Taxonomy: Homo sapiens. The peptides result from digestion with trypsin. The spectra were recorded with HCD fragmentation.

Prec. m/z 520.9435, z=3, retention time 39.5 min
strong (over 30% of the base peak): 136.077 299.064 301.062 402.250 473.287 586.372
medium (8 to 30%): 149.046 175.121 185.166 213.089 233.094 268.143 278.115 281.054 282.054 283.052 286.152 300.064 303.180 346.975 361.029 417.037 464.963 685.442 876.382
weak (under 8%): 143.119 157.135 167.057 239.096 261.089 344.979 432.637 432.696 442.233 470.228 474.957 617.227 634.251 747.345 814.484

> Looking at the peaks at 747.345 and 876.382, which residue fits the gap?
A difference of 129.037 is observed; it matches glutamate (E), residue mass 129.043.

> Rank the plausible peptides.
YNPDSGLEVLAVQR
Reliability: 99%

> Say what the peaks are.
175.121  y1 +R
303.180  y2 +Q
402.250  y3 +V
473.287  y4 +A
586.372  y5 +L
685.442  y6 +V
814.484  y7 +E
278.115  b2 +YN
634.251  b6
747.345  b7 +L
876.382  b8 +E
286.152  y2-NH3
261.089  b2-NH3
617.227  b6-NH3
213.089  int PD
470.228  int PDSGL
136.077  immonium Y

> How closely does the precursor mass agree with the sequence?
Calc. m/z 520.9387, error +9.1 ppm.

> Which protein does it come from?
ATP-dependent RNA helicase DHX33 (DHX33, Q9H6R0), residues 380 to 393.

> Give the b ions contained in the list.
b2, b6, b7 and b8.

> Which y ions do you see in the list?
y1, y2, y3, y4, y5, y6 and y7.